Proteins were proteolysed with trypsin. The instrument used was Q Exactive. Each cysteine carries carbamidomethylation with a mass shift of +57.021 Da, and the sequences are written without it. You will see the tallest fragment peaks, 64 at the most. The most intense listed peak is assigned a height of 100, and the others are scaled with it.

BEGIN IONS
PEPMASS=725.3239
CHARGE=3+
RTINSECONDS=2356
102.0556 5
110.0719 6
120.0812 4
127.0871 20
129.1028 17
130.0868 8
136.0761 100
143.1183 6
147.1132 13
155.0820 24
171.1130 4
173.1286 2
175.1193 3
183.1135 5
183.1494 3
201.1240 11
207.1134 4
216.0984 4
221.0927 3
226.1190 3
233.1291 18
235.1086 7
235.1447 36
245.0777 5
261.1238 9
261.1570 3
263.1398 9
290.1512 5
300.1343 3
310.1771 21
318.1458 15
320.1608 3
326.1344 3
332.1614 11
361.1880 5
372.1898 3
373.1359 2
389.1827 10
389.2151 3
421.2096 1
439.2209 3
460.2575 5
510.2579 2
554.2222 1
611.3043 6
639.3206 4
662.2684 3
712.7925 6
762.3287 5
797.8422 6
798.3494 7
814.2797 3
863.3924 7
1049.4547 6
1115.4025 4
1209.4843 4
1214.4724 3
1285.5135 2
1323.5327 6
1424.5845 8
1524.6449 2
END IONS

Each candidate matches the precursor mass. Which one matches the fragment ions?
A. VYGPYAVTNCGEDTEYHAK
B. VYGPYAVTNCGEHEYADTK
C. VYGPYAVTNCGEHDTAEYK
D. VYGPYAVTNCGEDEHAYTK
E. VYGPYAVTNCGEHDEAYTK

C; VYGPYAVTNCGEHDTAEYK.

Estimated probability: 99%
Identified fragments: y1 (147.11), y2 (310.18), y3 (439.22), y4 (510.26), y5 (611.30), y7 (863.39), y9 (1049.45), y10 (1209.48), y11 (1323.53), y11^2+ (662.27), y12 (1424.58), y12^2+ (712.79), y13^2+ (762.33), y14^2+ (797.84), b2 (263.14), b3 (320.16), y1-H2O (129.10), y1-NH3 (130.09), y3-H2O (421.21), a2 (235.14), int(GP-CO) (127.09), int(AV-CO) (143.12), int(GP) (155.08), int(AV) (171.11), int(VT-CO) (173.13), int(VT-H2O) (183.11), int(VT) (201.12), int(YA-CO) (207.11), int(TN) (216.10), int(YG) (221.09), int(PY-CO) (233.13), int(YA) (235.11), int(PY) (261.12), int(YGP) (318.15), int(PYA) (332.16), int(GPYA) (389.18), imm E (102.06), imm H (110.07), imm Y (136.08), y14^2+ isotope (798.35)